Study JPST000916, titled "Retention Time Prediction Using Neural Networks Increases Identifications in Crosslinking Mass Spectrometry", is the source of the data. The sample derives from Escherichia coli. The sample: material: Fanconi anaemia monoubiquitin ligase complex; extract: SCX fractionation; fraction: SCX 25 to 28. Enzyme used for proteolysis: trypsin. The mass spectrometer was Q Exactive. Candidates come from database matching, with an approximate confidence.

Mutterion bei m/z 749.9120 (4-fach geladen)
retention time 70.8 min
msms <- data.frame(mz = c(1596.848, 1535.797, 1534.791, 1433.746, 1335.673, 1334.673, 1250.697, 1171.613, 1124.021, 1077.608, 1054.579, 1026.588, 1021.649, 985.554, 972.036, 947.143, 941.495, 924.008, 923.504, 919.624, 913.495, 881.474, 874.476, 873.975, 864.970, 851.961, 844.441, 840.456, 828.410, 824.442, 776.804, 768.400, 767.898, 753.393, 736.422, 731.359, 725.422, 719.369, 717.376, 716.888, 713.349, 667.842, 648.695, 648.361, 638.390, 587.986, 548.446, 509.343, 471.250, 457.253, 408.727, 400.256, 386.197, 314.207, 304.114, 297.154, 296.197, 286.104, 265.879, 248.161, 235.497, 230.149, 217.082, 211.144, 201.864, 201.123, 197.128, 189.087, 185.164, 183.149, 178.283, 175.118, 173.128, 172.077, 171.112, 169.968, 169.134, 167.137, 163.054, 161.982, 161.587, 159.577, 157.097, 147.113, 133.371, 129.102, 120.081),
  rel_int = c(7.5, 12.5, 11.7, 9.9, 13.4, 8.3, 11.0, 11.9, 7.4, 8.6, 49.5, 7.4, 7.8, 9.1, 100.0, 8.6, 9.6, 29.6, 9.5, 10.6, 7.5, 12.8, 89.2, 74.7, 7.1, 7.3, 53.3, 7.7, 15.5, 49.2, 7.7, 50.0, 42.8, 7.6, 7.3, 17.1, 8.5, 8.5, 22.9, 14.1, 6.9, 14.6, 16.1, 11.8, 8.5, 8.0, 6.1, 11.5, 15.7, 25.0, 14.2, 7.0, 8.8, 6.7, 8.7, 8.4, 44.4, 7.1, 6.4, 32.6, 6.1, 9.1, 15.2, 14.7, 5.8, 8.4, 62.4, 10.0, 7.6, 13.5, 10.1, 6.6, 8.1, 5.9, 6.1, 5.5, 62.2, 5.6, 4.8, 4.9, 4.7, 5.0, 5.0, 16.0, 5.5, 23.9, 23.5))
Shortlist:
1. TDSIEKGLPIPVVITVYADRSFTFVTK, probability 0.99
Modified residues: none
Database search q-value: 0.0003
From protein: Large ribosomal subunit protein uL11 (rplK, P0A7J9)
Location: 46-72
Neutral mass: 2995.619 Da
Peak labels: F immonium 120.08, y1-H2O 129.10, y1 147.11, PV-CO internal 169.13, GL internal 171.11, SI-CO internal 173.13, LP-CO internal 183.15, a2 189.09, PV internal 197.13, SI internal 201.12, LP internal 211.14, b2 217.08, y2-H2O 230.15, y2 248.16, b3-H2O 286.10, PVV internal 296.20, b3 304.11, VIT internal 314.21, b9++ 471.25, y17+++ 648.36, y17+++ M+1 648.70, y11++ 667.84, b7-H2O 713.35, y12++ 717.38, b7 731.36, y13++ 767.90, y13++ M+1 768.40, y14++ 824.44, b8 844.44, y15-H2O++ 864.97, y15++ 873.98, y15++ M+1 874.48, a9 913.50, y16++ 923.50, b9 941.50, y17++ 972.04, y8 985.55, a10 1026.59, b10 1054.58, y10 1171.61, b12 1250.70, y11 1334.67, y11 M+1 1335.67, y12 1433.75, y13 1534.79, y13 M+1 1535.80